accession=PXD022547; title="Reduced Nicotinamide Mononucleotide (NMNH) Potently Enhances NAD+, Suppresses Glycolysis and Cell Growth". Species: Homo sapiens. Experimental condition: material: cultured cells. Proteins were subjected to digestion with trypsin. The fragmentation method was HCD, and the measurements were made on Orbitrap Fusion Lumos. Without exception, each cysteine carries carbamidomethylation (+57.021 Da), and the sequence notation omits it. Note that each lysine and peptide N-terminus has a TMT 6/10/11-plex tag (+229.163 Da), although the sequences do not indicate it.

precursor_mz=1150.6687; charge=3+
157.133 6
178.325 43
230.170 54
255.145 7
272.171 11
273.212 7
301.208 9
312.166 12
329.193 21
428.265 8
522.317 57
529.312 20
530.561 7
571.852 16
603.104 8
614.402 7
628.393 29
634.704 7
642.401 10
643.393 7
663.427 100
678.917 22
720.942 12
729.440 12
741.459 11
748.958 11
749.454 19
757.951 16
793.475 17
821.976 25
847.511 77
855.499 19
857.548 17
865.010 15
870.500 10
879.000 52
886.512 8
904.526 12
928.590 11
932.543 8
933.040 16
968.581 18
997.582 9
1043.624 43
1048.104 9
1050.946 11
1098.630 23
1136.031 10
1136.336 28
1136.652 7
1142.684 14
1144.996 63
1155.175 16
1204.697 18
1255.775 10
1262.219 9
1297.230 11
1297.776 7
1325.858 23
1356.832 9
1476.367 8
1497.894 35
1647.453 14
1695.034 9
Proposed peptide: AAQKADVLTTGAGNPVGDKLNVITVGPR
Reliability: 99%
Calculated monoisotopic mass: 3448.9974 Da
Precursor error: -3.8 ppm
Share of listed intensity explained: 77%
Protein: Catalase (CAT, P04040)
Location: 20-47
Taxon: Homo sapiens
Precursor neutral mass: 3448.984 Da
Peaks accounted for: 230.170 = cleaved tag | 255.145 = y(2)-NH3 | 272.171 = y(2) | 273.212 = a(1) | 301.208 = b(1) | 312.166 = y(3)-NH3 | 329.193 = y(3) | 428.265 = y(4) | 522.317 = b(6)++ | 529.312 = y(5) | 571.852 = b(7)++ | 628.393 = b(8)++ | 642.401 = y(6) | 643.393 = internal KADV | 663.427 = y(10)++ | 678.917 = b(9)++ | 720.942 = y(11)++ | 729.440 = b(10)++ | 741.459 = y(7) | 748.958 = b(11)-H2O++ | 749.454 = y(12)++ | 757.951 = b(11)++ | 793.475 = b(12)++ | 821.976 = b(13)++ | 847.511 = y(14)++ | 855.499 = y(8) | 857.548 = b(4) | 870.500 = b(14)-NH3++ | 879.000 = b(14)++ | 904.526 = y(15)++ | 928.590 = b(5) | 933.040 = y(16)++ | 968.581 = y(9) | 1043.624 = b(6) | 1142.684 = b(7) | 1144.996 = precursor-NH3+++ | 1255.775 = b(8) | 1297.230 = y(24)++ | 1325.858 = y(10) | 1356.832 = b(9) | 1497.894 = y(12)